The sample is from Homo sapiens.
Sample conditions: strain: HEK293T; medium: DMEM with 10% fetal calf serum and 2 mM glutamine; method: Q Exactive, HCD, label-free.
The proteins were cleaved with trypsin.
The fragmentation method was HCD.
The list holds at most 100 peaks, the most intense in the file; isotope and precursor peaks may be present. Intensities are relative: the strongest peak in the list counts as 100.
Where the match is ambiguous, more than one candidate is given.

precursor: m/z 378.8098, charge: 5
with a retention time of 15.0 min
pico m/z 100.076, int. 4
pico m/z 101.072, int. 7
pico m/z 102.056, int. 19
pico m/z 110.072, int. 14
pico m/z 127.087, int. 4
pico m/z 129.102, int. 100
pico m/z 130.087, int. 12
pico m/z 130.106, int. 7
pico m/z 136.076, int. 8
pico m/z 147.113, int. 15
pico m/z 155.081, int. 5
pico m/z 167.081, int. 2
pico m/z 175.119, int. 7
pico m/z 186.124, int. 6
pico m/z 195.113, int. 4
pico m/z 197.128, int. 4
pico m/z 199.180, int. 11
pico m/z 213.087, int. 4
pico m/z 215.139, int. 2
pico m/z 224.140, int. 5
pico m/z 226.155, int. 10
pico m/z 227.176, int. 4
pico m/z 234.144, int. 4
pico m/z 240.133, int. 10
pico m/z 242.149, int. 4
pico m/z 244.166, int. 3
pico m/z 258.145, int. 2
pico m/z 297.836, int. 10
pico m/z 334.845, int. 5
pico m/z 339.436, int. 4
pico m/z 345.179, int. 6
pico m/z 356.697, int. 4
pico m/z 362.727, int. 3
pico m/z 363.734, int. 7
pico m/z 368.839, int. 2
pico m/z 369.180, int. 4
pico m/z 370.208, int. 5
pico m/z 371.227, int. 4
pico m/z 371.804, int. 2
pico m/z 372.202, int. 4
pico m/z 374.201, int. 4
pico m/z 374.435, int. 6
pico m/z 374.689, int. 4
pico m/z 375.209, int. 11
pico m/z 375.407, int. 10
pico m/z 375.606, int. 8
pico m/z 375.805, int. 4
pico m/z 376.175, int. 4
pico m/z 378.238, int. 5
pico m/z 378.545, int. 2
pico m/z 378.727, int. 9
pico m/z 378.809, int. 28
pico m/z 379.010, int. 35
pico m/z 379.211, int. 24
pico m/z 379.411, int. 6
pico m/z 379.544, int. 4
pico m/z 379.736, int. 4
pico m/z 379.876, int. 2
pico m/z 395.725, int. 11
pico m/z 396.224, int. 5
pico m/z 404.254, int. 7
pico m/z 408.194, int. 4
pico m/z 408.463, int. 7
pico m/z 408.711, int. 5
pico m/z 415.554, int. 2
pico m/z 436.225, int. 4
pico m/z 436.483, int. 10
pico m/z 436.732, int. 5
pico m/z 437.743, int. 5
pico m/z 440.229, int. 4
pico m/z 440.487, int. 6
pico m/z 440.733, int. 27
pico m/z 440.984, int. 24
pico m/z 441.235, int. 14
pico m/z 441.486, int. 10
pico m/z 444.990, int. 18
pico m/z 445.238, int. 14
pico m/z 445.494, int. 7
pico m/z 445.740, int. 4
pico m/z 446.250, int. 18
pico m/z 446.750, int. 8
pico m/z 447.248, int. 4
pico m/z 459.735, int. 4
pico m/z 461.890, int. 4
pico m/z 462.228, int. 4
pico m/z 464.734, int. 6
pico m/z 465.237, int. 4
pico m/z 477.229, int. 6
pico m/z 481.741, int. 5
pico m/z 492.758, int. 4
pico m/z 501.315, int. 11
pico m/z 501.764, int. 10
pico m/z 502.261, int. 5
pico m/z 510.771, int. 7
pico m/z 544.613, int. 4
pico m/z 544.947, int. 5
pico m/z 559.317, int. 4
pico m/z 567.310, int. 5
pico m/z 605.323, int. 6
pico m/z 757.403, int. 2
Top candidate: LKEKEELETGKKDQSK
Estimated probability: 99%
PTMs: none
Matched intensity: 49%
Order not shown by the fragments: L1-E3, K4-E6, G10-K11, D13-Q14
Fragment assignments: imm Q (101.072); imm E (102.056); y1-H2O+ (129.102); y1-NH3+ (130.087); y1-H2O+ iso1 (130.106); y1+ (147.113); y2+ (234.144); y8+++ (297.836); y3-NH3+ (345.179); b6-H2O++ (370.208); b3+ (371.227); prec-H2O^5 (375.209); prec-NH3^5 (375.407); prec-NH3^5 iso1 (375.606); prec-NH3^5 iso2 (375.805); prec^5 (378.809); prec^5 iso1 (379.010); prec^5 iso2 (379.211); prec^5 iso3 (379.411); y7++ (395.725); y7++ iso1 (396.224); y8-NH3++ (437.743); y8++ (446.250); y8++ iso1 (446.750); y8++ iso2 (447.248); y4+ (477.229); y9-H2O++ (501.764); y9-H2O++ iso1 (502.261); y9++ (510.771); y10++ (567.310); y5+ (605.323); b6+ (757.403)